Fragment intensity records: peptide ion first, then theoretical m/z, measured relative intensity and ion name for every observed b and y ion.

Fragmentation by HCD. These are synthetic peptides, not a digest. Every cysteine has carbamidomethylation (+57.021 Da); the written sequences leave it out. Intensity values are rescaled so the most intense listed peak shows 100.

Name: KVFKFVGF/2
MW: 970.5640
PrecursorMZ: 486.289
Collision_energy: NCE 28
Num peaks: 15
166.086 29 y1
223.108 42 y2
228.171 12 b2
322.176 5 y3
325.705 1 b5 2+
375.239 24 b3
403.750 4 b7 2+
469.245 8 y4
503.334 8 b4
597.340 16 y5
650.402 8 b5
744.408 100 y6
749.471 20 b6
806.492 11 b7
843.476 49 y7

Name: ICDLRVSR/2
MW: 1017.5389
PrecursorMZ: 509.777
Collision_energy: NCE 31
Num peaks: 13
175.119 17 y1
262.151 3 y2
274.122 5 b2
315.706 100 y5 2+
361.219 7 y3
373.219 8 y6 2+
389.149 5 b3
453.235 13 y7 2+
658.334 3 b5
745.432 3 y6
757.403 2 b6
844.435 8 b7
905.462 1 y7

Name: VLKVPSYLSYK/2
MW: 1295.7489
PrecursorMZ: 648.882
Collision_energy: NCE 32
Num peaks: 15
147.113 6 y1
213.160 9 b2
310.176 4 y2
341.255 15 b3
397.208 8 y3
429.224 4 y7 2+
440.323 37 b4
510.292 4 y4
542.805 10 y9 2+
599.348 2 y10 2+
673.356 2 y5
760.388 3 y6
857.440 100 y7
956.509 25 y8
1084.604 17 y9

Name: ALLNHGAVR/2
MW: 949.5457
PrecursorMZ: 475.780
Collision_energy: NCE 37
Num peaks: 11
175.119 80 y1
185.128 63 b2
270.156 60 y5 2+
327.178 37 y6 2+
345.224 7 y3
383.720 9 y7 2+
402.246 100 y4
440.262 8 y8 2+
539.305 73 y5
653.348 72 y6
766.432 55 y7